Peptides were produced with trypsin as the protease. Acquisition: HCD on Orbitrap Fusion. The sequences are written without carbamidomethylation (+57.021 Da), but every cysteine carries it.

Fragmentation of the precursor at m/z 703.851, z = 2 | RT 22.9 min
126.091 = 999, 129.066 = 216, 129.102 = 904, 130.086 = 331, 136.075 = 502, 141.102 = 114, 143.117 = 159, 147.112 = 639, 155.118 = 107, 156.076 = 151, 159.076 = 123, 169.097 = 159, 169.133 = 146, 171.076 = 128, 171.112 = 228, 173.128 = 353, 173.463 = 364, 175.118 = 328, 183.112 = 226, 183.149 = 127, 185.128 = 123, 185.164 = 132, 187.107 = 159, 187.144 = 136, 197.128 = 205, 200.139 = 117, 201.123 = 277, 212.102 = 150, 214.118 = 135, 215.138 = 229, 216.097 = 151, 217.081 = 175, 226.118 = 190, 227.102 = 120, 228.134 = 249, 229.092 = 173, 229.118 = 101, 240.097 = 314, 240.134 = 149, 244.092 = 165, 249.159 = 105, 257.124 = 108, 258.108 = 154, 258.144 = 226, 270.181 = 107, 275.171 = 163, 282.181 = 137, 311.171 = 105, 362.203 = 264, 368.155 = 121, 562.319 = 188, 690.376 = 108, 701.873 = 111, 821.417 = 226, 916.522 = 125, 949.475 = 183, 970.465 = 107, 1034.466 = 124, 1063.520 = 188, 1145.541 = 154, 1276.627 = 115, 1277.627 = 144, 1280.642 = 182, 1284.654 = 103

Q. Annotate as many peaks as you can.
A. 129.102 = y1-H2O, 130.086 = y1-NH3, 147.112 = y1, 173.128 = a2, 183.112 = b2-H2O, 201.123 = b2, 258.144 = y2-NH3, 275.171 = y2, 362.203 = y3, 562.319 = y5, 690.376 = y6, 821.417 = y7, 949.475 = y8

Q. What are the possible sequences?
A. LSEQQMQSLSQK
Conf.: 99%

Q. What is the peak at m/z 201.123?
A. Ion b2 is the peak at m/z 201.123: the first 2 residues (LS), charge 1+.

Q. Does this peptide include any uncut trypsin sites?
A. No missed sites.

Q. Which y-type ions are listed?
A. y1, y2, y3, y5, y6, y7 and y8.